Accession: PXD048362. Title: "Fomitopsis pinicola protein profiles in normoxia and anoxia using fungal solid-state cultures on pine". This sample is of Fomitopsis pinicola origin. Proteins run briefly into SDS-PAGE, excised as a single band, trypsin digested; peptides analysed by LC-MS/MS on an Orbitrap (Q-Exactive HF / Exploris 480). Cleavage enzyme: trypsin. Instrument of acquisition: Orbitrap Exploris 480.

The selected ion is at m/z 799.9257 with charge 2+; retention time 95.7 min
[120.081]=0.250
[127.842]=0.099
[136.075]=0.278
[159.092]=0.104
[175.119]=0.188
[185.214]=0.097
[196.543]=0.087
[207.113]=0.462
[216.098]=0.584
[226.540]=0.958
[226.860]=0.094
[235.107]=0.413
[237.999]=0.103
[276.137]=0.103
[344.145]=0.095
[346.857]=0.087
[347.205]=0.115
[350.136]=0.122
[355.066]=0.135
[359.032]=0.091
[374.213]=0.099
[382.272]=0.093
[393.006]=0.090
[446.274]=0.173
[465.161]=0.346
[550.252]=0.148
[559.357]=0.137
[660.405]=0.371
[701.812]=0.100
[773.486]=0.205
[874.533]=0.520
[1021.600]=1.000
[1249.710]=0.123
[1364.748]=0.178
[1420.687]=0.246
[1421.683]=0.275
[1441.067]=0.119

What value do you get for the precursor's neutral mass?
1597.837 Da, which is the difference m/z − 1.00728 multiplied by 2.

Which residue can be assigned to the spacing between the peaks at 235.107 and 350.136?
The interval measures 115.029 and matches aspartate (D), residue mass 115.027.

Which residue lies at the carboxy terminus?
R, arginine.

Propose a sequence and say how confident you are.
  AYDDIFTITLVTAR (99%)

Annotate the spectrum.
y1 (175.119), y3 (347.205), y4 (446.274), y5 (559.357), y6 (660.405), y7 (773.486), y8 (874.533), y9 (1021.600), y11 (1249.710), y12 (1364.748), b2 (235.107), b3 (350.136), b4 (465.161), a2 (207.113), int DDI (344.145), imm. F (120.081), imm. Y (136.075)